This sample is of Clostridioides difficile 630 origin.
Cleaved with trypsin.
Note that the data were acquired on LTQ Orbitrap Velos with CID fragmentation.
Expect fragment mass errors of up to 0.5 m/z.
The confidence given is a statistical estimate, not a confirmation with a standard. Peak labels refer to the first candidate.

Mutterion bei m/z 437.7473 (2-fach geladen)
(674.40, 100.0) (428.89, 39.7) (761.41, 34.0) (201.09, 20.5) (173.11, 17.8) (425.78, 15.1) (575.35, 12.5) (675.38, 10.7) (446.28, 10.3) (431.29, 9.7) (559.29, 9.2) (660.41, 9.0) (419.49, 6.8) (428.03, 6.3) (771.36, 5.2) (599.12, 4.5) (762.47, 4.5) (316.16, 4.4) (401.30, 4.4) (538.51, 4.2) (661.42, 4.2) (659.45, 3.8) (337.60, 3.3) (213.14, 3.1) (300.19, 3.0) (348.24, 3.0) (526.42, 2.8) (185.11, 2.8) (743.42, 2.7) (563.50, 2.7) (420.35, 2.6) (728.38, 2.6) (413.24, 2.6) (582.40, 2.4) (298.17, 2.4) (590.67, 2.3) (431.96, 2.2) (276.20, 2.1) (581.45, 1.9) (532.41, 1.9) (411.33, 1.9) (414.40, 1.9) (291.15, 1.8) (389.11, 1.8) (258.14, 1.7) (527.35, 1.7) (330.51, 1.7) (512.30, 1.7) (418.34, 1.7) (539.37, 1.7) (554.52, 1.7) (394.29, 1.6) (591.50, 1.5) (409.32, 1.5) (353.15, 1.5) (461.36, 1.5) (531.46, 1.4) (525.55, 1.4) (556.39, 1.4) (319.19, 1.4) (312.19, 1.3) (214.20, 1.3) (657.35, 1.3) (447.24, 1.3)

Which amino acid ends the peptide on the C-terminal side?
Lysine, K.

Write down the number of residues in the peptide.
8 residues long.

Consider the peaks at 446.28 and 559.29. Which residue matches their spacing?
Taking the difference yields 113.01, in agreement with leucine or isoleucine (L/I), residue mass 113.08.

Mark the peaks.
mz,ion
674.40,y(6)
428.89,prec-H2O++
761.41,y(7)
201.09,b(2)
173.11,a(2)
675.38,y(6) isotope
446.28,y(4)
559.29,y(5)
762.47,y(7) isotope
316.16,b(3)
743.42,y(7)-H2O
728.38,b(7)
298.17,b(3)-H2O
276.20,y(2)
447.24,y(4) isotope

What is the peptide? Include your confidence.
  LSDLGIEK | 99%